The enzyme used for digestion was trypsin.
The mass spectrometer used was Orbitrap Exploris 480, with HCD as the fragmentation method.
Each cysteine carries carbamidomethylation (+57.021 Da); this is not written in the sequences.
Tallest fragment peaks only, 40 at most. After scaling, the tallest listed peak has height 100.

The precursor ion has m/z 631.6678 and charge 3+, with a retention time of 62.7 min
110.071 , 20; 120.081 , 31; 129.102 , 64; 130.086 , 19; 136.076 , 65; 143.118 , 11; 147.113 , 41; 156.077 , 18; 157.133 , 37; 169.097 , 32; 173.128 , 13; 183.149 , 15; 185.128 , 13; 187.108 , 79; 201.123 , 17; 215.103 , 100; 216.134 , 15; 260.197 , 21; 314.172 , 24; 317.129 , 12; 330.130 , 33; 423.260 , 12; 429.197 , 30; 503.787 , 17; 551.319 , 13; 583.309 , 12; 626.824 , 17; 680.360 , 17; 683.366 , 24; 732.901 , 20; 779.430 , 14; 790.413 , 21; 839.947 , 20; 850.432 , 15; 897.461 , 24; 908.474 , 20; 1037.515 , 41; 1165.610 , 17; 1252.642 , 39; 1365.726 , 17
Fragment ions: y1-H2O at 129.102; y1-NH3 at 130.086; Y immonium at 136.076; y1 at 147.113; int(LS-CO) at 173.128; a2 at 187.108; int(LS) at 201.123; b2 at 215.103; int(SK) at 216.134; y2 at 260.197; b3 at 314.172; int(DVD) at 330.130; y3 at 423.260; b4 at 429.197; y4 at 551.319; y9++ at 583.309; y10++ at 626.824; y5 at 680.360; y11++ at 683.366; y12++ at 732.901; y6 at 779.430; y13++ at 790.413; y14++ at 839.947; y15++ at 897.461; y7 at 908.474; y8 at 1037.515; y9 at 1165.610; y10 at 1252.642; y11 at 1365.726
Best hit: VDVDVLSKEEVEQYIK
Certainty: 0.99
Alternatives: none in contention
PTMs: none
Elemental formula: C84H137N19O30
Calculated mass: 1891.9779 Da
Explained intensity: 79%
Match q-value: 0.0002
Residues the ladder does not order: none